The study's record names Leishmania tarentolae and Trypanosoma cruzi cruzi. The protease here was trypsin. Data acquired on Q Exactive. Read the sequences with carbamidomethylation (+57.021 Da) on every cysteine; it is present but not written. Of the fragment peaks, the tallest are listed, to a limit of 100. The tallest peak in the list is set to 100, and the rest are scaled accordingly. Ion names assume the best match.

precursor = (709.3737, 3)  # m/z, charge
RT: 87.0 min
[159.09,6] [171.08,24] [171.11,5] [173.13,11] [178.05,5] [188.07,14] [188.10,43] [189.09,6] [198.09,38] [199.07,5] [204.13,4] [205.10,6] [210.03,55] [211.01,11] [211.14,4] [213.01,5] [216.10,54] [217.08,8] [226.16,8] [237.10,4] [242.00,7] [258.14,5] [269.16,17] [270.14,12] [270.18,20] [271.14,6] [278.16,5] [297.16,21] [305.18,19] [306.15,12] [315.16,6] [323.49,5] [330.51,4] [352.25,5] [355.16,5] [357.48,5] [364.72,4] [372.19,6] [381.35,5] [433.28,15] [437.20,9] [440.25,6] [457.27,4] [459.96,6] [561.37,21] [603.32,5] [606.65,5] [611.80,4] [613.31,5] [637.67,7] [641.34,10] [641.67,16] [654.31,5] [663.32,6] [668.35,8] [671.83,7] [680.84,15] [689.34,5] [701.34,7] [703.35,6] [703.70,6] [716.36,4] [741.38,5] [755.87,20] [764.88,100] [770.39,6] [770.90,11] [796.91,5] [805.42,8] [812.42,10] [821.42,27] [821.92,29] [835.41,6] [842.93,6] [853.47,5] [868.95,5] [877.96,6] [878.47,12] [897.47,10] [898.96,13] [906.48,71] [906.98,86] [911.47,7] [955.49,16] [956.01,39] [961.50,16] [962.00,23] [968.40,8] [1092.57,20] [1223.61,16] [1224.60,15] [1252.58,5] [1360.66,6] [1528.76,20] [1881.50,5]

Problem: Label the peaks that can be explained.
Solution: 204.13 y2 +GK; 305.18 y3 +T; 433.28 y4 +K; 561.37 y5 +K; 906.48 y8 +ETD; 1092.57 y9 +W; 1223.61 y10 +M; 1360.66 y11 +H; 680.84 y11 2+; 716.36 y12 2+ +A; 1528.76 y13 +P; 764.88 y13 2+; 821.42 y14 2+ +L; 877.96 y15 2+ +L; 956.01 y17 2+ +VG; 637.67 y17 3+; 216.10 b2 +NT; 315.16 b3 +V; 372.19 b4 +G; 911.47 b16 2+; 962.00 b17 2+ +T; 671.83 y11-H2O 2+; 755.87 y13-H2O 2+; 812.42 y14-H2O 2+; 868.95 y15-H2O 2+; 897.47 y16-H2O 2+; 198.09 b2-H2O; 199.07 b2-NH3; 297.16 b3-H2O; 355.16 b4-NH3; 188.10 a2; 703.70 parent-NH3 3+; 171.11 int. GL; 189.09 int. TD-CO; 211.14 int. LP; 217.08 int. TD; 258.14 int. TVG; 270.18 int. VGL; 306.15 int. PAH; 437.20 int. PAHM; 159.09 immonium W; 821.92 y14 2+ isotope; 878.47 y15 2+ isotope

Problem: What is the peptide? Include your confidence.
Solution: NTVGLLPAHMWETDKKTGK 99%